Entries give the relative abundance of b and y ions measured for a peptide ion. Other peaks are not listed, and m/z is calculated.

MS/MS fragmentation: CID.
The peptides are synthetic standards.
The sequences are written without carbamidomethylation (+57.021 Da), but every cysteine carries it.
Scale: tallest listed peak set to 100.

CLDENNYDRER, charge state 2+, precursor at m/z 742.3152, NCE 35
x=274.12 abundance=3 label=b2
x=304.16 abundance=14 label=y2
x=389.15 abundance=9 label=b3
x=426.70 abundance=3 label=y6^2
x=460.26 abundance=46 label=y3
x=483.72 abundance=25 label=y7^2
x=518.19 abundance=7 label=b4
x=548.24 abundance=100 label=y8^2
x=575.29 abundance=2 label=y4
x=590.74 abundance=1 label=b9^2
x=605.76 abundance=11 label=y9^2
x=632.23 abundance=4 label=b5
x=662.30 abundance=4 label=y10^2
x=746.28 abundance=1 label=b6
x=852.40 abundance=1 label=y6
x=909.34 abundance=1 label=b7
x=966.44 abundance=5 label=y7
x=1024.37 abundance=17 label=b8
x=1095.48 abundance=1 label=y8
x=1180.47 abundance=4 label=b9
x=1210.51 abundance=1 label=y9
x=1309.51 abundance=16 label=b10

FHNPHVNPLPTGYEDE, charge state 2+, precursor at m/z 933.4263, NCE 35
x=263.09 abundance=1 label=y2
x=285.13 abundance=8 label=b2
x=392.13 abundance=1 label=y3
x=399.18 abundance=7 label=b3
x=472.23 abundance=1 label=b8^2
x=496.23 abundance=1 label=b4
x=528.77 abundance=1 label=b9^2
x=555.19 abundance=1 label=y4
x=577.30 abundance=1 label=b10^2
x=612.21 abundance=2 label=y5
x=627.82 abundance=1 label=b11^2
x=633.29 abundance=4 label=b5
x=656.33 abundance=2 label=b12^2
x=713.26 abundance=2 label=y6
x=732.36 abundance=25 label=b6
x=734.34 abundance=1 label=y13^2
x=737.86 abundance=13 label=b13^2
x=791.36 abundance=1 label=y14^2
x=802.39 abundance=16 label=b14^2
x=810.32 abundance=100 label=y7
x=846.40 abundance=29 label=b7
x=859.89 abundance=56 label=y15^2
x=859.90 abundance=56 label=b15^2
x=923.40 abundance=3 label=y8
x=943.45 abundance=2 label=b8
x=1020.45 abundance=26 label=y9
x=1056.54 abundance=96 label=b9
x=1134.49 abundance=24 label=y10
x=1153.59 abundance=3 label=b10
x=1233.56 abundance=3 label=y11
x=1254.64 abundance=4 label=b11
x=1311.66 abundance=3 label=b12
x=1370.62 abundance=6 label=y12
x=1467.68 abundance=19 label=y13
x=1474.72 abundance=3 label=b13
x=1581.72 abundance=15 label=y14
x=1603.77 abundance=1 label=b14
x=1718.78 abundance=1 label=y15
x=1718.79 abundance=1 label=b15

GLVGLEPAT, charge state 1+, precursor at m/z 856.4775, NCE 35
x=270.18 abundance=3 label=b3
x=288.16 abundance=8 label=y3
x=327.20 abundance=1 label=b4
x=417.20 abundance=7 label=y4
x=440.29 abundance=6 label=b5
x=530.28 abundance=1 label=y5
x=569.33 abundance=100 label=b6
x=587.30 abundance=5 label=y6
x=666.38 abundance=3 label=b7
x=686.37 abundance=12 label=y7
x=737.42 abundance=33 label=b8
x=799.46 abundance=1 label=y8

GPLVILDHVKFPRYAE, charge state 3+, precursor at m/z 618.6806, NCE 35
x=219.10 abundance=1 label=y2
x=268.17 abundance=10 label=b3
x=269.63 abundance=1 label=y4^2
x=318.16 abundance=1 label=y5^2
x=367.23 abundance=9 label=b4
x=382.16 abundance=1 label=y3
x=391.70 abundance=1 label=y6^2
x=423.25 abundance=1 label=b8^2
x=455.74 abundance=3 label=y7^2
x=472.78 abundance=1 label=b9^2
x=480.32 abundance=7 label=b5
x=505.28 abundance=4 label=y8^2
x=536.83 abundance=2 label=b10^2
x=538.26 abundance=1 label=y4
x=593.40 abundance=6 label=b6
x=610.36 abundance=2 label=b11^2
x=631.32 abundance=9 label=y10^2
x=635.31 abundance=11 label=y5
x=687.86 abundance=25 label=y11^2
x=708.43 abundance=2 label=b7
x=736.94 abundance=1 label=b13^2
x=744.40 abundance=100 label=y12^2
x=782.38 abundance=12 label=y6
x=793.94 abundance=65 label=y13^2
x=818.47 abundance=1 label=b14^2
x=845.49 abundance=2 label=b8
x=850.48 abundance=26 label=y14^2
x=853.99 abundance=6 label=b15^2
x=899.01 abundance=1 label=y15^2
x=910.48 abundance=4 label=y7
x=944.56 abundance=3 label=b9
x=1009.55 abundance=1 label=y8
x=1072.65 abundance=1 label=b10
x=1146.61 abundance=1 label=y9
x=1219.72 abundance=1 label=b11
x=1261.63 abundance=1 label=y10
x=1316.77 abundance=1 label=b12
x=1374.72 abundance=1 label=y11

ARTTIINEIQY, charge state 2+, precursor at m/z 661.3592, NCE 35
x=228.15 abundance=3 label=b2
x=272.17 abundance=1 label=b5^2
x=310.14 abundance=35 label=y2
x=329.19 abundance=2 label=b3
x=385.73 abundance=2 label=b7^2
x=423.22 abundance=11 label=y3
x=430.24 abundance=4 label=b4
x=450.25 abundance=28 label=b8^2
x=506.79 abundance=43 label=b9^2
x=543.32 abundance=39 label=b5
x=552.27 abundance=18 label=y4
x=570.82 abundance=98 label=b10^2
x=656.41 abundance=4 label=b6
x=666.31 abundance=1 label=y5
x=770.45 abundance=17 label=b7
x=779.39 abundance=19 label=y6
x=892.48 abundance=3 label=y7
x=899.49 abundance=48 label=b8
x=993.53 abundance=2 label=y8
x=1012.58 abundance=100 label=b9
x=1094.57 abundance=3 label=y9
x=1140.64 abundance=11 label=b10

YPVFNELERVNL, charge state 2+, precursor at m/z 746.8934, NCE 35
x=246.14 abundance=8 label=y2
x=261.12 abundance=17 label=b2
x=345.21 abundance=4 label=y3
x=360.19 abundance=19 label=b3
x=372.22 abundance=1 label=y6^2
x=436.75 abundance=1 label=y7^2
x=501.31 abundance=44 label=y4
x=507.26 abundance=14 label=b4
x=567.30 abundance=2 label=y9^2
x=574.79 abundance=46 label=b9^2
x=616.84 abundance=3 label=y10^2
x=621.30 abundance=7 label=b5
x=624.32 abundance=46 label=b10^2
x=630.36 abundance=48 label=y5
x=665.36 abundance=50 label=y11^2
x=681.35 abundance=79 label=b11^2
x=743.44 abundance=1 label=y6
x=750.35 abundance=2 label=b6
x=863.43 abundance=6 label=b7
x=872.48 abundance=31 label=y7
x=986.53 abundance=78 label=y8
x=992.47 abundance=12 label=b8
x=1133.59 abundance=100 label=y9
x=1148.57 abundance=15 label=b9
x=1232.66 abundance=38 label=y10
x=1247.64 abundance=39 label=b10
x=1329.72 abundance=5 label=y11
x=1361.68 abundance=1 label=b11

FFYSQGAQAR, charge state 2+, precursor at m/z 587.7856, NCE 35
x=175.12 abundance=2 label=y1
x=246.16 abundance=6 label=y2
x=295.14 abundance=37 label=b2
x=315.67 abundance=3 label=y6^2
x=359.19 abundance=1 label=y7^2
x=374.21 abundance=14 label=y3
x=440.72 abundance=55 label=y8^2
x=445.25 abundance=10 label=y4
x=458.21 abundance=21 label=b3
x=502.27 abundance=75 label=y5
x=514.25 abundance=10 label=y9^2
x=545.24 abundance=18 label=b4
x=630.33 abundance=46 label=y6
x=673.30 abundance=22 label=b5
x=717.36 abundance=61 label=y7
x=730.32 abundance=3 label=b6
x=801.36 abundance=5 label=b7
x=880.43 abundance=100 label=y8
x=929.42 abundance=6 label=b8
x=1000.45 abundance=4 label=b9
x=1027.50 abundance=2 label=y9

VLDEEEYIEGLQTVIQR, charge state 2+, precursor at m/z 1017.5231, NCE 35
x=303.18 abundance=5 label=y2
x=328.19 abundance=1 label=b3
x=416.26 abundance=54 label=y3
x=457.23 abundance=1 label=b4
x=515.33 abundance=18 label=y4
x=522.30 abundance=1 label=y9^2
x=586.27 abundance=3 label=b5
x=616.38 abundance=44 label=y5
x=660.37 abundance=1 label=y11^2
x=715.31 abundance=9 label=b6
x=724.89 abundance=1 label=y12^2
x=744.44 abundance=63 label=y6
x=789.41 abundance=1 label=y13^2
x=853.93 abundance=1 label=y14^2
x=857.52 abundance=17 label=y7
x=878.38 abundance=29 label=b7
x=914.54 abundance=100 label=y8
x=991.46 abundance=37 label=b8
x=1043.58 abundance=89 label=y9
x=1120.50 abundance=44 label=b9
x=1156.67 abundance=39 label=y10
x=1177.53 abundance=18 label=b10
x=1290.61 abundance=40 label=b11
x=1319.73 abundance=24 label=y11
x=1418.67 abundance=18 label=b12
x=1448.77 abundance=10 label=y12
x=1519.72 abundance=10 label=b13
x=1577.82 abundance=3 label=y13
x=1618.78 abundance=24 label=b14
x=1706.86 abundance=1 label=y14
x=1731.87 abundance=11 label=b15
x=1821.89 abundance=1 label=y15
x=1859.93 abundance=6 label=b16

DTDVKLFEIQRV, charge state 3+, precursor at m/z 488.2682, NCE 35
x=201.63 abundance=2 label=y3^2
x=217.08 abundance=9 label=b2
x=258.17 abundance=6 label=y4^2
x=274.19 abundance=4 label=y2
x=280.14 abundance=1 label=b5^2
x=322.69 abundance=2 label=y5^2
x=332.11 abundance=2 label=b3
x=336.68 abundance=1 label=b6^2
x=396.22 abundance=5 label=y6^2
x=402.25 abundance=19 label=y3
x=410.22 abundance=3 label=b7^2
x=431.18 abundance=4 label=b4
x=452.77 abundance=2 label=y7^2
x=474.74 abundance=5 label=b8^2
x=515.33 abundance=14 label=y4
x=516.81 abundance=10 label=y8^2
x=531.28 abundance=3 label=b9^2
x=559.27 abundance=1 label=b5
x=566.35 abundance=17 label=y9^2
x=595.31 abundance=1 label=b10^2
x=623.86 abundance=100 label=y10^2
x=644.37 abundance=7 label=y5
x=672.36 abundance=3 label=b6
x=673.36 abundance=5 label=b11^2
x=674.39 abundance=9 label=y11^2
x=791.44 abundance=1 label=y6
x=819.42 abundance=2 label=b7
x=904.53 abundance=1 label=y7
x=948.47 abundance=4 label=b8
x=1061.55 abundance=1 label=b9

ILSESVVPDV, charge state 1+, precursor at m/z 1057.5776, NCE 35
x=314.21 abundance=1 label=b3
x=330.17 abundance=4 label=y3
x=429.23 abundance=13 label=y4
x=443.25 abundance=3 label=b4
x=528.30 abundance=2 label=y5
x=530.28 abundance=1 label=b5
x=615.33 abundance=25 label=y6
x=629.35 abundance=25 label=b6
x=728.42 abundance=100 label=b7
x=744.38 abundance=1 label=y7
x=825.47 abundance=2 label=b8
x=831.41 abundance=2 label=y8
x=940.50 abundance=8 label=b9
x=944.49 abundance=1 label=y9

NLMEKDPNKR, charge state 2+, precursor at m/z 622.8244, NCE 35
x=175.12 abundance=1 label=y1
x=228.13 abundance=4 label=b2
x=303.21 abundance=1 label=y2
x=315.17 abundance=1 label=y5^2
x=359.17 abundance=5 label=b3
x=366.17 abundance=1 label=b6^2
x=379.22 abundance=2 label=y6^2
x=417.26 abundance=1 label=y3
x=443.74 abundance=1 label=y7^2
x=488.22 abundance=13 label=b4
x=509.26 abundance=28 label=y8^2
x=514.31 abundance=100 label=y4
x=535.77 abundance=2 label=b9^2
x=565.80 abundance=10 label=y9^2
x=616.31 abundance=1 label=b5
x=629.34 abundance=8 label=y5
x=731.34 abundance=52 label=b6
x=757.43 abundance=14 label=y6
x=828.39 abundance=1 label=b7
x=886.47 abundance=13 label=y7
x=942.43 abundance=1 label=b8
x=1017.51 abundance=12 label=y8
x=1070.53 abundance=7 label=b9
x=1130.60 abundance=1 label=y9

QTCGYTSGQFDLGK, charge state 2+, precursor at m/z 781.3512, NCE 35
x=230.11 abundance=2 label=b2
x=317.22 abundance=14 label=y3
x=390.14 abundance=3 label=b3
x=426.22 abundance=1 label=y8^2
x=432.25 abundance=14 label=y4
x=447.17 abundance=1 label=b4
x=558.27 abundance=1 label=y10^2
x=579.31 abundance=23 label=y5
x=610.23 abundance=8 label=b5
x=666.80 abundance=25 label=y12^2
x=707.37 abundance=8 label=y6
x=711.28 abundance=6 label=b6
x=717.32 abundance=5 label=y13^2
x=764.39 abundance=70 label=y7
x=798.31 abundance=1 label=b7
x=851.43 abundance=58 label=y8
x=855.33 abundance=1 label=b8
x=952.47 abundance=100 label=y9
x=983.39 abundance=3 label=b9
x=1115.54 abundance=11 label=y10
x=1130.46 abundance=3 label=b10
x=1172.56 abundance=21 label=y11
x=1245.48 abundance=6 label=b11
x=1332.59 abundance=17 label=y12
x=1358.57 abundance=5 label=b12
x=1415.59 abundance=4 label=b13
x=1433.64 abundance=1 label=y13

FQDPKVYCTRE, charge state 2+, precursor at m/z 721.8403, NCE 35
x=276.13 abundance=9 label=b2
x=304.16 abundance=1 label=y2
x=358.19 abundance=1 label=b6^2
x=364.66 abundance=1 label=y5^2
x=391.16 abundance=25 label=b3
x=405.21 abundance=2 label=y3
x=414.19 abundance=1 label=y6^2
x=478.24 abundance=5 label=y7^2
x=488.21 abundance=2 label=b4
x=526.76 abundance=100 label=y8^2
x=565.24 abundance=10 label=y4
x=570.26 abundance=1 label=b9^2
x=584.28 abundance=6 label=y9^2
x=616.31 abundance=3 label=b5
x=648.31 abundance=11 label=y10^2
x=648.31 abundance=11 label=b10^2
x=715.38 abundance=4 label=b6
x=728.30 abundance=21 label=y5
x=827.37 abundance=30 label=y6
x=878.44 abundance=4 label=b7
x=955.47 abundance=3 label=y7
x=1038.47 abundance=1 label=b8
x=1052.52 abundance=83 label=y8
x=1139.52 abundance=1 label=b9
x=1167.55 abundance=15 label=y9
x=1295.60 abundance=1 label=y10
x=1295.62 abundance=1 label=b10

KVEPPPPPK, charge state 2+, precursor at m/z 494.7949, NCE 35
x=147.11 abundance=1 label=y1
x=219.64 abundance=1 label=y4^2
x=228.17 abundance=8 label=b2
x=244.17 abundance=9 label=y2
x=268.17 abundance=1 label=y5^2
x=276.16 abundance=5 label=b5^2
x=316.69 abundance=9 label=y6^2
x=324.69 abundance=8 label=b6^2
x=341.22 abundance=17 label=y3
x=357.21 abundance=33 label=b3
x=373.22 abundance=5 label=b7^2
x=421.74 abundance=2 label=b8^2
x=430.75 abundance=1 label=y8^2
x=438.27 abundance=18 label=y4
x=454.27 abundance=4 label=b4
x=535.32 abundance=8 label=y5
x=551.32 abundance=6 label=b5
x=632.38 abundance=100 label=y6
x=648.37 abundance=10 label=b6
x=745.42 abundance=12 label=b7
x=761.42 abundance=46 label=y7
x=842.48 abundance=1 label=b8
x=860.49 abundance=55 label=y8